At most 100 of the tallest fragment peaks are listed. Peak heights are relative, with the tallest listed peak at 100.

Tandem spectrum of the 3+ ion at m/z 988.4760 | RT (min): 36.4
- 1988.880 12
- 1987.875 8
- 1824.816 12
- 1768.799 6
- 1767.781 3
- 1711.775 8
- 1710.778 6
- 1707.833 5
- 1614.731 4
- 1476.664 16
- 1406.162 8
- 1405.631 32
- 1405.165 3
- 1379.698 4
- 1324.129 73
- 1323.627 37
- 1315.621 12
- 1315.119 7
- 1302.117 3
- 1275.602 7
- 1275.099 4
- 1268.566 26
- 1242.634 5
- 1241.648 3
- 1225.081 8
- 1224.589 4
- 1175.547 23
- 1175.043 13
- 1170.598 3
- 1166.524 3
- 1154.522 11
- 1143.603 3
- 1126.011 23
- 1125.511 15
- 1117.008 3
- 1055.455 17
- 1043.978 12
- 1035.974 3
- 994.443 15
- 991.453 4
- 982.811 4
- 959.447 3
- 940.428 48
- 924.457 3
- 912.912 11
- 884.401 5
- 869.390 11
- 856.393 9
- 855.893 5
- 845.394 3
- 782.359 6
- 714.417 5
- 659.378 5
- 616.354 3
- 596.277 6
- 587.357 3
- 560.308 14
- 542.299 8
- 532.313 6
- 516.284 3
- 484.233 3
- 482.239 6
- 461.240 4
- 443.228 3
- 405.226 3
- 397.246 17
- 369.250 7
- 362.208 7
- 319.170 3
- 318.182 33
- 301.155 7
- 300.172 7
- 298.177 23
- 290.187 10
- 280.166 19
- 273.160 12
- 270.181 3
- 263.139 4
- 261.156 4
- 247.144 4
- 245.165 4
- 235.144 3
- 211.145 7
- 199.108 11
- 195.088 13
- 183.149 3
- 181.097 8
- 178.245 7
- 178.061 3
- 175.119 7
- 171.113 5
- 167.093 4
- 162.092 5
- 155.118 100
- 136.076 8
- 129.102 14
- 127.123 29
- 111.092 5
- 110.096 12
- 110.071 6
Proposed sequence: (+26.02)-KYPTVVYVYGGPHAHNVDASWNYGSR
Assignment confidence: fairly high, 85%
Also possible: something else (very low, 15%)
Modified residues: an acetaldehyde adduct on the N-terminus; Theoretical neutral mass: 2962.4151 Da; Error: -3.0 ppm; Explained intensity: 82%; Backbone bonds with an ion: 23 of 25; Stretches of unproven order: P12-H13, G24-S25
Peak identities: 175.119 y1+ | 319.170 y3+ | 482.239 y4+ | 596.277 y5+ | 782.359 y6+ | 869.390 y7+ | 940.428 y8+ | 1055.455 y9+ | 1154.522 y10+ | 1268.566 y11+ | 1405.631 y12+ | 1476.664 y13+ | 1710.778 y15+ | 855.893 y15++ | 1767.781 y16+ | 884.401 y16++ | 1824.816 y17+ | 912.912 y17++ | 1987.875 y18+ | 994.443 y18++ | 1043.978 y19++ | 1125.511 y20++ | 1175.043 y21++ | 1224.589 y22++ | 1275.099 y23++ | 1323.627 y24++ | 1405.165 y25++ | 155.118 b1+ | 318.182 b2+ | 516.284 b4+ | 714.417 b6+ | 1166.524 y21-NH3++ | 1315.119 y24-NH3++ | 300.172 b2-H2O+ | 301.155 b2-NH3+ | 127.123 a1+ | 290.187 a2+ | 982.811 precursor-NH3+++ | 171.113 int(PT-CO) | 181.097 int(PT-H2O) | 199.108 int(PT) | 235.144 int(VY-CO) | 263.139 int(VY) | 280.166 int(PTV-H2O) | 298.177 int(PTV) | 362.208 int(VVY) | 397.246 int(PTVV) | 461.240 int(YPTV) | 560.308 int(PTVVY) | 659.378 int(PTVVYV) | 110.071 imm. H | 136.076 imm. Y | 856.393 y15++ iso1 | 1126.011 y20++ iso1 | 1175.547 y21++ iso1 | 1225.081 y22++ iso1 | 1275.602 y23++ iso1 | 1315.621 y24-NH3++ iso1 | 1324.129 y24++ iso1 | 1711.775 y15+ iso1 | 1768.799 y16+ iso1 | 1988.880 y18+ iso1

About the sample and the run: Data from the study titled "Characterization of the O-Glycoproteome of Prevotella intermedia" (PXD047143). The material is from Prevotella intermedia ATCC 25611 = DSM 20706. Prevotella intermedia was fractionated into membrane, soluble, detergent-extracted inner membrane and outer membrane vesicle samples to characterise its O-glycoproteome. Some membrane and vesicle samples were partially deglycosylated with trifluoromethanesulfonic acid. Proteins were separated by SDS-PAGE into 12 gel segments, digested and analysed by LC-MS/MS. Recorded for this sample: strain: ATCC 25611. The proteins had been digested by trypsin. Instrument used: Orbitrap Fusion Lumos.